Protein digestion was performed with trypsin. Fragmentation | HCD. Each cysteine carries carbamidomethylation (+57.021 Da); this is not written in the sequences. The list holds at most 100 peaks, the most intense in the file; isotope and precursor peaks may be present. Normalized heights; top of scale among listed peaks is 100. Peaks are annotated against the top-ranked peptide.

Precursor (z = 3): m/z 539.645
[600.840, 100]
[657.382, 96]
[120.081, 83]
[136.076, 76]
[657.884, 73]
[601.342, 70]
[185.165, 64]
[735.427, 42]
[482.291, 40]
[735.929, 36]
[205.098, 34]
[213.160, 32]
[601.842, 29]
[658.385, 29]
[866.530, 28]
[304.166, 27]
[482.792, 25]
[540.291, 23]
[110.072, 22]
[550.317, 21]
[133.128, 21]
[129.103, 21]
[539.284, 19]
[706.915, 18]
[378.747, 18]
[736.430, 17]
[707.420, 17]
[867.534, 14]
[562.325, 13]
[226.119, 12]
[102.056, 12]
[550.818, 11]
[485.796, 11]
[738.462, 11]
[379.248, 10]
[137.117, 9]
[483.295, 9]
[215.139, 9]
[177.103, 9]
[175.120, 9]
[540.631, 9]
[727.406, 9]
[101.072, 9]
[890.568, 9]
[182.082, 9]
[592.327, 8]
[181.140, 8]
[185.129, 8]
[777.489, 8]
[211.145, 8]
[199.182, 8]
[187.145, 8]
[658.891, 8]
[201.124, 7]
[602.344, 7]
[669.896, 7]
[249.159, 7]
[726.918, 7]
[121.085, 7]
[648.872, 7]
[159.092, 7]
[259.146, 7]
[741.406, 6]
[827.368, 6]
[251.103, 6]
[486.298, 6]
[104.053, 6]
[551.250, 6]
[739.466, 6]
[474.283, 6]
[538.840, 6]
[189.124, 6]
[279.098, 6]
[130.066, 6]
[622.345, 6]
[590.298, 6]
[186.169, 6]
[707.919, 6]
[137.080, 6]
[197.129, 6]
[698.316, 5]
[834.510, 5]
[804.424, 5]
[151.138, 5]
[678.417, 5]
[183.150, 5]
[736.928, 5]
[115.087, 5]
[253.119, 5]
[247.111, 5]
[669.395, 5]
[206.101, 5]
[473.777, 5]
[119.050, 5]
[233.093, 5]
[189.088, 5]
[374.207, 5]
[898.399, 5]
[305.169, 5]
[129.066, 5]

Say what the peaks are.
600.840: y_10 2+ | 657.382: y_11 2+ | 120.081: imm. F | 657.884: y_11 2+ iso1 | 601.342: y_10 2+ iso1 | 185.165: int VI-CO | 735.427: y_13 2+ | 735.929: y_13 2+ iso1 | 205.098: b_2 | 213.160: int VI | 601.842: y_10 2+ iso2 | 658.385: y_11 2+ iso2 | 304.166: b_3 | 550.317: y_9 2+ | 706.915: y_12 2+ | 378.747: y_6 2+ | 736.430: y_13 2+ iso2 | 707.420: y_12 2+ iso1 | 102.056: imm. E | 550.818: y_9 2+ iso1 | 485.796: y_8 2+ | 379.248: y_6 2+ iso1 | 215.139: int IT | 177.103: a_2 | 175.120: y_1 | 592.327: y_10-NH3 2+ | 187.145: int IT-CO | 658.891: y_11 2+ iso3 | 602.344: y_10 2+ iso3 | 726.918: y_13-NH3 2+ | 121.085: imm. F iso1 | 648.872: y_11-NH3 2+ | 486.298: y_8 2+ iso1 | 186.169: int VI-CO iso1 | 707.919: y_12 2+ iso2 | 197.129: int IT-H2O | 736.928: y_13 2+ iso3 | 206.101: b_2 iso1 | 305.169: b_3 iso1

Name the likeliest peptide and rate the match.
FGVITEVDIKRPSR
Match confidence: confident